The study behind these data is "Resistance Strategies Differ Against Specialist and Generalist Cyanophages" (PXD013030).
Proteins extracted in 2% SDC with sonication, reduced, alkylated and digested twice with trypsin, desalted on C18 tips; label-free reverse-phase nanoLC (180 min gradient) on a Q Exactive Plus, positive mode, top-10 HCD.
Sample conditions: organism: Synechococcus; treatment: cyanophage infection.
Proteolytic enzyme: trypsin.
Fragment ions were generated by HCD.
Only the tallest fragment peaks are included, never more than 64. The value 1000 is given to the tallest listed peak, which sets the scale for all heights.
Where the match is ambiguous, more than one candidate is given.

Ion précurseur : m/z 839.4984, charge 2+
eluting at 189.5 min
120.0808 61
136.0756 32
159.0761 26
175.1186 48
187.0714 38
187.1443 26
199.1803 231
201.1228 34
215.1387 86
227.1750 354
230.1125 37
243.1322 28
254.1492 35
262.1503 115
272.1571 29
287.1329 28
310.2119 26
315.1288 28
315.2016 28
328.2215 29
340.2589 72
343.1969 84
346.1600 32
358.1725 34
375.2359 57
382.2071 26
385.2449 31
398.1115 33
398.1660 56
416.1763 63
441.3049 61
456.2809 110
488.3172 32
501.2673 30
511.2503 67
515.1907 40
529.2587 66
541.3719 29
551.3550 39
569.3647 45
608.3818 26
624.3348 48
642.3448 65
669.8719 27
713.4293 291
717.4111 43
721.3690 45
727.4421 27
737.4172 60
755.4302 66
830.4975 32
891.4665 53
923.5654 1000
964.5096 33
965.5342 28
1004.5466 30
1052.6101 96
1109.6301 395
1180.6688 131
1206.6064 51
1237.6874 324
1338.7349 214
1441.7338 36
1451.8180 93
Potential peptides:
1. LILTGAGEPLPQLISR, 99%
PTMs: none; Chemical formula: C76H132N20O22; Monoisotopic mass: 1676.9825 Da; Share of listed intensity explained: 79%; Bond coverage: 12 of 15; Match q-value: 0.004; Termini: one end was not made by the enzyme; Residues the ladder does not order: P9-L10, P11-Q12
Fragment annotation:
- int. TG, 159.08
- y1, 175.12
- int. GE, 187.07
- int. LT-CO, 187.14
- a2, 199.18
- int. IS, 201.12
- int. LT, 215.14
- b2, 227.18
- int. TGA, 230.11
- y2, 262.15
- int. TGAG, 287.13
- int. ILT-H2O, 310.21
- int. GAGE, 315.13
- int. ILT, 328.22
- b3, 340.26
- int. LTGA, 343.20
- y3, 375.24
- int. ILTG, 385.24
- b4, 441.30
- y4, 488.32
- a6, 541.37
- b6-H2O, 551.36
- b6, 569.36
- b7-H2O, 608.38
- y13++, 669.87
- y6, 713.43
- y14-H2O++, 717.41
- b8-H2O, 737.42
- b8, 755.43
- prec-H2O++, 830.50
- y8, 923.57
- y9, 1052.61
- y10, 1109.63
- y11, 1180.67
- y12, 1237.69
- y13, 1338.73
- y14, 1451.82